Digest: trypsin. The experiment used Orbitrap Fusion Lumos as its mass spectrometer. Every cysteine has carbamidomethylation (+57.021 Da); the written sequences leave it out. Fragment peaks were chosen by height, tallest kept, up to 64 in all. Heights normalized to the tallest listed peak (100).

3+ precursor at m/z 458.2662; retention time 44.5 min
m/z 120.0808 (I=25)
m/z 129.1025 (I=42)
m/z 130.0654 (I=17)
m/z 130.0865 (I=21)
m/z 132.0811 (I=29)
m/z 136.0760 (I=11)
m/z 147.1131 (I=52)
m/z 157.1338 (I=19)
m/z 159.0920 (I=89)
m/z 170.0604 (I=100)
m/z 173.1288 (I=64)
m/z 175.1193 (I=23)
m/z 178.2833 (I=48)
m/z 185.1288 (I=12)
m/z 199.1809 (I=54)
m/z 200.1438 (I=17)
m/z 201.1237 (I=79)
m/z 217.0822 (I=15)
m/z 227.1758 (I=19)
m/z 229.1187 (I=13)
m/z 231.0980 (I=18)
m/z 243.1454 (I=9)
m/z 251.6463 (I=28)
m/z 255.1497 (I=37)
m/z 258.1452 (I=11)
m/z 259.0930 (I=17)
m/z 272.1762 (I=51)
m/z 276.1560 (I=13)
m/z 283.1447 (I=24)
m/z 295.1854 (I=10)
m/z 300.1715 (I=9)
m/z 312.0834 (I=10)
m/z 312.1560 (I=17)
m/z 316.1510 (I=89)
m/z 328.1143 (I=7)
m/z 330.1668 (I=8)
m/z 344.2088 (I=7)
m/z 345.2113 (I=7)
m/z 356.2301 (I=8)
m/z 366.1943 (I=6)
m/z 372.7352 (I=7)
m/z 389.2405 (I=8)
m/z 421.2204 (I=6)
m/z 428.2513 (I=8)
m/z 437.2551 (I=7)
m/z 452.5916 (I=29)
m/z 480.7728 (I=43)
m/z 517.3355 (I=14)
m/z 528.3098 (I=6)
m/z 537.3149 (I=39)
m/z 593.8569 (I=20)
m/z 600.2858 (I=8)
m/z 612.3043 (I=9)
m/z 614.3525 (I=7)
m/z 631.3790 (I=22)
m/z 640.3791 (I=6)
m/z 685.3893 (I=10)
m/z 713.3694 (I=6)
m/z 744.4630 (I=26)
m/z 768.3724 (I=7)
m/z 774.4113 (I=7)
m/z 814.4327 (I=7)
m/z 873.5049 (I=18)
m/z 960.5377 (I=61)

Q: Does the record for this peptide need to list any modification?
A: No modification to report.

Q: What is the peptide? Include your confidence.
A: WLLSELNKLEK, probability 99%

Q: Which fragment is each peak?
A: 147.11 is y1+; 276.16 is y2+; 389.24 is y3+; 517.34 is y4+; 631.38 is y5+; 744.46 is y6+; 372.74 is y6++; 873.50 is y7+; 437.26 is y7++; 960.54 is y8+; 480.77 is y8++; 537.31 is y9++; 593.86 is y10++; 300.17 is b2+; 129.10 is y1-H2O+; 130.09 is y1-NH3+; 258.15 is y2-H2O+; 614.35 is y5-NH3+; 428.25 is y7-H2O++; 528.31 is y9-H2O++; 272.18 is a2+; 452.59 is p-NH3+++; 312.16 is internal LSE-H2O; 330.17 is internal LSE; 356.23 is internal LNK; 159.09 is imm(W)